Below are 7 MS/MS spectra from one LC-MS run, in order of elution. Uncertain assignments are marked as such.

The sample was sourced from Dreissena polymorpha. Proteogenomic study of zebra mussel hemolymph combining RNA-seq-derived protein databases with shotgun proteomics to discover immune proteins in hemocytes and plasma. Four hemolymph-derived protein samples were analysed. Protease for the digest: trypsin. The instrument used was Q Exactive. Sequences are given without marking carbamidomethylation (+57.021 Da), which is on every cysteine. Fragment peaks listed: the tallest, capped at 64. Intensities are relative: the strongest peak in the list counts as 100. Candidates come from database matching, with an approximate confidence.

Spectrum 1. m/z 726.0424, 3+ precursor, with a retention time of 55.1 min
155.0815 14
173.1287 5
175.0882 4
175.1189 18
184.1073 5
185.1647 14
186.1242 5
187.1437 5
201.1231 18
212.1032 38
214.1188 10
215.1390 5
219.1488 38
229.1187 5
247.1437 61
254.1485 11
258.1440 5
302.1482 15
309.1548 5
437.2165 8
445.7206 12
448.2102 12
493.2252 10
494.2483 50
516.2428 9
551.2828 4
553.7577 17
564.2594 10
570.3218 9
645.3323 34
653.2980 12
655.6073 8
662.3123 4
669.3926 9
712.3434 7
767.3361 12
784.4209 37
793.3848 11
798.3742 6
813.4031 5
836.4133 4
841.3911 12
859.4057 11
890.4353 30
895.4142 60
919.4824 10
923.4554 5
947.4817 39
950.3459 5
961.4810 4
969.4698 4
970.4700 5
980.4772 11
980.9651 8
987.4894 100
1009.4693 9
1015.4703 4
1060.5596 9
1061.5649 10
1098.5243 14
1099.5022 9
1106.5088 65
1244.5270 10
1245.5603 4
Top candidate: KVNVEVDYIQPPNQGFAEK via the M+1 peak
Match probability: 98%
Formula: C98H151N25O31
Identified fragments:
* 258.1440 = y2-18
* 309.1548 = int(PPN)
* 437.2165 = int(QPPN)
* 445.7206 = y8^2
* 494.2483 = y9^2
* 551.2828 = y5
* 570.3218 = b5
* 662.3123 = y6-17
* 669.3926 = b6
* 784.4209 = b7
* 793.3848 = y7
* 859.4057 = y15-17^2
* 890.4353 = y8
* 919.4824 = a8
* 947.4817 = b8
* 969.4698 = y9-18
* 970.4700 = y9-17
* 987.4894 = y9
* 1060.5596 = b9
* 1061.5649 = b9 M+1
* 1098.5243 = y10-17

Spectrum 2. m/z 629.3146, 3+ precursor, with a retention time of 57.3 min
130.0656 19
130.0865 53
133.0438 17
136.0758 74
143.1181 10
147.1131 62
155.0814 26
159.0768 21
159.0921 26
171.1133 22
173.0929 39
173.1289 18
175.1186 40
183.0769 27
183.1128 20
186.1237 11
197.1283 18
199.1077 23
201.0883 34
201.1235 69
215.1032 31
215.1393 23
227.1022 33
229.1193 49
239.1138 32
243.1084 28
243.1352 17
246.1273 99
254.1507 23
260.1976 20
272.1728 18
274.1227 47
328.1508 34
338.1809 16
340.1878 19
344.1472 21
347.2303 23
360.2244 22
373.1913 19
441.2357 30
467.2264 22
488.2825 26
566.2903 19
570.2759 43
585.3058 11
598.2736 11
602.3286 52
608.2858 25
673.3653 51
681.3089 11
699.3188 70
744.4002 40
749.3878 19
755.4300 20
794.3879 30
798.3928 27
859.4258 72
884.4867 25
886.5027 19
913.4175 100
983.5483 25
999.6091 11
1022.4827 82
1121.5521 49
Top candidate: TPELEEVDIDAANQNVK via the M+1 peak
Match probability: 99%
Formula: C79H129N21O32
Identified fragments:
* 130.0865 = y1-17
* 147.1131 = y1
* 171.1133 = a2
* 199.1077 = b2
* 328.1508 = b3
* 340.1878 = int(PEL)
* 344.1472 = int(EVD)
* 360.2244 = y3
* 441.2357 = b4
* 488.2825 = y4
* 570.2759 = b5
* 585.3058 = y5-17
* 598.2736 = int(PELEE)
* 602.3286 = y5
* 673.3653 = y6
* 681.3089 = b6-18
* 699.3188 = b6
* 744.4002 = y7
* 798.3928 = b7
* 859.4258 = y8
* 913.4175 = b8

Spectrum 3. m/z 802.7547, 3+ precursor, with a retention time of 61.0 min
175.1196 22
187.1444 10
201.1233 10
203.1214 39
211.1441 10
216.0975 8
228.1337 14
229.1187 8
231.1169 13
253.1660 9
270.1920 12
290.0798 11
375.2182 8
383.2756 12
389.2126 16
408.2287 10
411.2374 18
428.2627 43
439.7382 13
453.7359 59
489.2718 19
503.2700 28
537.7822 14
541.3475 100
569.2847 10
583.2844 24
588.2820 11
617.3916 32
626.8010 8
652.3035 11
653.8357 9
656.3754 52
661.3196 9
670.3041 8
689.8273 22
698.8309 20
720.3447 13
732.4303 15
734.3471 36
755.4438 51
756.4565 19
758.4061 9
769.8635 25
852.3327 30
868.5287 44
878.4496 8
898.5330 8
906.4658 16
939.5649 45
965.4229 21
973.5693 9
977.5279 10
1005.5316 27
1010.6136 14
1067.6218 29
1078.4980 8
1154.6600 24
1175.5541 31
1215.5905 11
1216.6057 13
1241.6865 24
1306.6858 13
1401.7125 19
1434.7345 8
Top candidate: unidentified

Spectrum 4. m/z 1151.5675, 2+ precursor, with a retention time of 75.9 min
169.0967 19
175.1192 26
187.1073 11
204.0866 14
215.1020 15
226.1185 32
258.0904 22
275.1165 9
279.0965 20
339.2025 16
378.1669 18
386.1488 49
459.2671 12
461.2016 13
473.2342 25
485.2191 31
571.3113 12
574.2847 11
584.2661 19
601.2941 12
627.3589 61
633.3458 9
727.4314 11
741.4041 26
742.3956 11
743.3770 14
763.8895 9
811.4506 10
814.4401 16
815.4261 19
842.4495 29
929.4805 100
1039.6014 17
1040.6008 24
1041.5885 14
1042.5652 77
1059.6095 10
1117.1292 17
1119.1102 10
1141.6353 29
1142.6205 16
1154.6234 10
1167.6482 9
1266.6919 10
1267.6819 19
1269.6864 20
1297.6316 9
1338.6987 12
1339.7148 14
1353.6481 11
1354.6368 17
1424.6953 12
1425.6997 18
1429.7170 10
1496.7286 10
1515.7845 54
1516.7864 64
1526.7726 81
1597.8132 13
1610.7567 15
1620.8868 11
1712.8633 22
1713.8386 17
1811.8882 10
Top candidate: YDVLTVNAAGNGFYTIQGPDGK via the M+2 peak
Match probability: 55%
Other possibilities: YDVLTVN(+0.98)AAGNGFYTIQGPDGK via the M+1 peak (confidence 30%); YDVLTVNAAGN(+0.98)GFYTIQGPDGK via the M+1 peak (confidence 5%)
Identified fragments (best match):
* 187.1073 = y2-17
* 279.0965 = b2
* 378.1669 = b3
* 473.2342 = y5
* 574.2847 = b5-18
* 584.2661 = y6-17
* 601.2941 = y6
* 815.4261 = y8
* 929.4805 = b9-18
* 1353.6481 = y13
* 1424.6953 = y14
* 1425.6997 = y14 M+1

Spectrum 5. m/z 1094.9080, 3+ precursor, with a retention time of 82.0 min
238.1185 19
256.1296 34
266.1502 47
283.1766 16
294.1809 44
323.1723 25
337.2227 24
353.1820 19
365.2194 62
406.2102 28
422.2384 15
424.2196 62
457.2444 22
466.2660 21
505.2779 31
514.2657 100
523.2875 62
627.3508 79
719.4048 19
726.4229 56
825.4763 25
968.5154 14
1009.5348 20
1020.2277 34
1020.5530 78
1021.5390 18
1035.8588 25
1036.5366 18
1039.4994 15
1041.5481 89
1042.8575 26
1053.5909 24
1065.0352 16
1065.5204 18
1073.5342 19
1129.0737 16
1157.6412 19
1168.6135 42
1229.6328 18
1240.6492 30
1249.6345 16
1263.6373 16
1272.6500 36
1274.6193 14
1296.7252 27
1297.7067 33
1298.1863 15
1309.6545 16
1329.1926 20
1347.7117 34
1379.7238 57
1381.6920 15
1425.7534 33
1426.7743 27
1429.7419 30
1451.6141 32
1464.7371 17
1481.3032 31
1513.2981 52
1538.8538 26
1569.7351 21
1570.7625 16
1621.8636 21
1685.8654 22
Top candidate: TGPPAVTLSTVEEANKM(+15.99)IEKDEVVVIGYFK via the M+2 peak
Match probability: 99%
Formula: C147H238N34O48S
Identified fragments:
* 238.1185 = b3-18
* 256.1296 = b3
* 266.1502 = int(PPA)
* 294.1809 = y2
* 323.1723 = int(GPPA)
* 353.1820 = b4
* 365.2194 = int(PPAV)
* 406.2102 = b5-18
* 424.2196 = b5
* 457.2444 = y3
* 466.2660 = int(PPAVT)
* 505.2779 = b6-18
* 514.2657 = y4
* 523.2875 = b6
* 627.3508 = y5
* 719.4048 = b8-18
* 726.4229 = y6
* 1041.5481 = y28^3
* 1053.5909 = y9
* 1129.0737 = y19^2
* 1168.6135 = y10
* 1240.6492 = y22-64^2
* 1263.6373 = y22-18^2
* 1272.6500 = y22^2
* 1296.7252 = y11
* 1329.1926 = y23^2
* 1347.7117 = y24-64^2
* 1379.7238 = y24^2
* 1425.7534 = y12
* 1481.3032 = y27-64^2
* 1513.2981 = y27^2
* 1538.8538 = y13

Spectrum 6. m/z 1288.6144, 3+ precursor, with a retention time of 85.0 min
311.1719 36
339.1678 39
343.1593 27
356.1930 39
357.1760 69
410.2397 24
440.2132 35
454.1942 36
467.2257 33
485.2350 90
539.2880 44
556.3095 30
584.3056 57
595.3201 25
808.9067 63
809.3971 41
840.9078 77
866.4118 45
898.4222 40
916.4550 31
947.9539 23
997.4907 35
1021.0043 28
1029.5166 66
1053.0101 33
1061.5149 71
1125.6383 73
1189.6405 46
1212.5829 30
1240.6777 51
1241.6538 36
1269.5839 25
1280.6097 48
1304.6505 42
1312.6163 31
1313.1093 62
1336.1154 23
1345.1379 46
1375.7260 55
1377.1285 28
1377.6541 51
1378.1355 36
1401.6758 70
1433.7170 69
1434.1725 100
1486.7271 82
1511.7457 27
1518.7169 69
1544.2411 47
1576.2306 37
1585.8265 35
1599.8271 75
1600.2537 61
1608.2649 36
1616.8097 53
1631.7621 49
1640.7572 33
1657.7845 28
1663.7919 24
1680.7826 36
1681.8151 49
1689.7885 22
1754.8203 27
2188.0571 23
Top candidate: GGIQEVQDGIIESNWDQVVDNFDDM(+15.99)NLREELLR via the M+1 peak
Match probability: 85%
Other possibilities: GGIQEVQ(+0.98)DGIIESNWDQVVDNFDDM(+15.99)NLREELLR (confidence 5%)
Formula: C164H256N46O60S
Identified fragments (best match):
* 339.1678 = b4-17
* 343.1593 = int(VQD)
* 356.1930 = b4
* 357.1760 = int(QEV)
* 467.2257 = b5-18
* 485.2350 = b5
* 556.3095 = a6
* 584.3056 = b6
* 595.3201 = y9^2
* 808.9067 = y13-64^2
* 840.9078 = y13^2
* 866.4118 = b9-18
* 898.4222 = y14^2
* 947.9539 = y15^2
* 997.4907 = b10
* 1029.5166 = y17-64^2
* 1053.0101 = y17-17^2
* 1061.5149 = y17^2
* 1125.6383 = y9-64
* 1189.6405 = y9
* 1280.6097 = y21-64^2
* 1304.6505 = y10
* 1312.6163 = y21^2
* 1313.1093 = y21^2 M+1
* 1377.1285 = y22^2
* 1401.6758 = y11-18
* 1486.7271 = y25-64^2
* 1518.7169 = y25^2
* 1544.2411 = y26-64^2
* 1576.2306 = y26^2
* 1616.8097 = y13-64
* 1631.7621 = y27-17^2
* 1663.7919 = y13-17
* 1680.7826 = y13
* 1689.7885 = y28^2

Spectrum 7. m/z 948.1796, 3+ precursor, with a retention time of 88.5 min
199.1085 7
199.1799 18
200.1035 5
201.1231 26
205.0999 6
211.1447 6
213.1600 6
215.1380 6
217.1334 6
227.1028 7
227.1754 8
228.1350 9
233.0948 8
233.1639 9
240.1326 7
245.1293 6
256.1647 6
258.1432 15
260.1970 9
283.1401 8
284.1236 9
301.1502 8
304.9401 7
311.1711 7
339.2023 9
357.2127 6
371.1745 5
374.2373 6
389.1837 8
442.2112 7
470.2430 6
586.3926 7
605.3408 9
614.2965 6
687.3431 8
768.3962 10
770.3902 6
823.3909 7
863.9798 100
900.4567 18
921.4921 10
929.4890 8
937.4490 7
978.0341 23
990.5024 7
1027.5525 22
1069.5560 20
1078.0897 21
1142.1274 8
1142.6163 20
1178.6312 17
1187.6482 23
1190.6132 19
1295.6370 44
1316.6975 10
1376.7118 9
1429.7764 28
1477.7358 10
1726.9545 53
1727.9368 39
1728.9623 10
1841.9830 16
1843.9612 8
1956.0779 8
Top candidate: VGVTMAQTVIDPSLLEACVRDVLNIK via the M+1 peak
Match probability: 99%
Formula: C123H213N33O39S2
Identified fragments:
* 199.1799 = int(LL-28)
* 200.1035 = int(AQ)
* 201.1231 = int(VT)
* 205.0999 = int(TM-28)
* 213.1600 = int(VI)
* 227.1754 = int(LL)
* 228.1350 = int(LN)
* 233.0948 = int(TM)
* 240.1326 = int(GVT-18)
* 256.1647 = b3
* 258.1432 = int(GVT)
* 260.1970 = y2
* 283.1401 = int(AQT-18)
* 301.1502 = int(AQT)
* 339.2023 = b4-18
* 357.2127 = b4
* 374.2373 = y3
* 389.1837 = int(GVTM)
* 470.2430 = b5-18
* 586.3926 = y5
* 687.3431 = b7
* 770.3902 = b8-18
* 863.9798 = y15^2
* 921.4921 = y16^2
* 978.0341 = y17^2
* 1078.0897 = y19^2
* 1142.1274 = y20^2
* 1187.6482 = y10
* 1316.6975 = y11
* 1429.7764 = y12
* 1726.9545 = y15
* 1841.9830 = y16